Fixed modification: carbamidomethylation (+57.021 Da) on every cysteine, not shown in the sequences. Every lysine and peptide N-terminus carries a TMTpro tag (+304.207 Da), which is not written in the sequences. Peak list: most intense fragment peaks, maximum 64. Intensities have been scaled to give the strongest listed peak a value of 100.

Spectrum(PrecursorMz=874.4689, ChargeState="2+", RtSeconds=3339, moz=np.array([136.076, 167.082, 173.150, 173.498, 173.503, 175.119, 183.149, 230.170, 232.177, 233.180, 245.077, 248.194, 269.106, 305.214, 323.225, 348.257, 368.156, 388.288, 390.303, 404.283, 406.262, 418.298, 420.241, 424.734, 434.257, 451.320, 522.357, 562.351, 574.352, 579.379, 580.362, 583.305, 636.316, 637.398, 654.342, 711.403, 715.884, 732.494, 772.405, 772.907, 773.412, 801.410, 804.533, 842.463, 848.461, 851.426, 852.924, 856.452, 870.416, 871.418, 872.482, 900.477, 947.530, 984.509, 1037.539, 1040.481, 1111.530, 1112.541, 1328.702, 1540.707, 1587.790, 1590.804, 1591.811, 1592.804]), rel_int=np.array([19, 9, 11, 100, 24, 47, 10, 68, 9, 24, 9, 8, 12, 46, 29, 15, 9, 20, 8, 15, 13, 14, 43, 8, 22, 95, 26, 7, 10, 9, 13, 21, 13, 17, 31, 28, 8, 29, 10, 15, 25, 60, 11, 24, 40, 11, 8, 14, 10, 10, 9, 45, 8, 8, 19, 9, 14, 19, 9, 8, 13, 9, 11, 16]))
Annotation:
- y1, 451.320
- y2, 580.362
- y3, 711.403
- y4, 848.461
- y4++, 424.734
- y5, 947.530
- y8, 1328.702
- b1, 420.241
- b2, 583.305
- b3, 654.342
- b4, 801.410
- b5, 900.477
- b6, 1037.539
- y2-H2O, 562.351
- a4, 773.412
- a5, 872.482
- imm Y, 136.076
- whole tag, 305.214
Sequences that fit:
  DYAFVHMEK | 99%
Calculated mass: 1746.9260 Da | Mass error: -1.6 ppm | Bonds covered: 8 of 8 | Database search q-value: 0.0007

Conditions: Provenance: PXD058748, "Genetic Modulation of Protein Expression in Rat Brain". Taxonomy: Rattus norvegicus. Conditions of this sample: material: whole brain. Proteins were digested with trypsin. Acquisition: HCD on Orbitrap Fusion.